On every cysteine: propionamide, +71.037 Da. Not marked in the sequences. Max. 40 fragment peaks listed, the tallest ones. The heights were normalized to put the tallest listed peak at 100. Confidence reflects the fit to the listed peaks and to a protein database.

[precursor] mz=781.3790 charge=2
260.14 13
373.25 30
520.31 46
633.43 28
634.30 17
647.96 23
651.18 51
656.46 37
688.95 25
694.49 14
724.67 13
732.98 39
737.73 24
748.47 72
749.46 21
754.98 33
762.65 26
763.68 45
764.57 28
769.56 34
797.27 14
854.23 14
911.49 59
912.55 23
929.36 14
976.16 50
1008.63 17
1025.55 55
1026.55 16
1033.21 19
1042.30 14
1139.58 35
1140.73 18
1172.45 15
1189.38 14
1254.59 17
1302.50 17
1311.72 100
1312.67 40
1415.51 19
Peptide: SYGDNNYDLFLIK [almost certain]
Calculated mass: 1560.7460 Da | Bond coverage: 12 of 12 | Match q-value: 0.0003 | Precursor neutral mass: 1560.743 Da | Order not shown by the fragments: none
Explained peaks:
260.14 13 y2
373.25 30 y3
520.31 46 y4
633.43 28 y5
634.30 17 unassigned
647.96 23 unassigned
651.18 51 b6
656.46 37 y11^2+
688.95 25 unassigned
694.49 14 unassigned
724.67 13 unassigned
732.98 39 unassigned
737.73 24 y12^2+
748.47 72 y6
749.46 21 y6 13C
754.98 33 unassigned
762.65 26 unassigned
763.68 45 unassigned
764.57 28 unassigned
769.56 34 unassigned
797.27 14 b7-NH3
854.23 14 unassigned
911.49 59 y7
912.55 23 y7 13C
929.36 14 b8
976.16 50 unassigned
1008.63 17 unassigned
1025.55 55 y8
1026.55 16 y8 13C
1033.21 19 unassigned
1042.30 14 b9
1139.58 35 y9
1140.73 18 y9 13C
1172.45 15 b10-NH3
1189.38 14 b10
1254.59 17 y10
1302.50 17 b11
1311.72 100 y11
1312.67 40 y11 13C
1415.51 19 b12

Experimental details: Sample conditions: run type: fraction series; organism: Methanosaeta and Candidatus Velamenicoccus archaeovorus (enrichment culture); material: cells; medium: methanogenic medium with limonene as carbon source; fraction: gel slice 02. Proteins were cut into peptides with trypsin. Instrument used: LTQ Orbitrap Velos. Fragmentation used: CID. Low-resolution MS/MS; allow 0.5 m/z on fragment masses.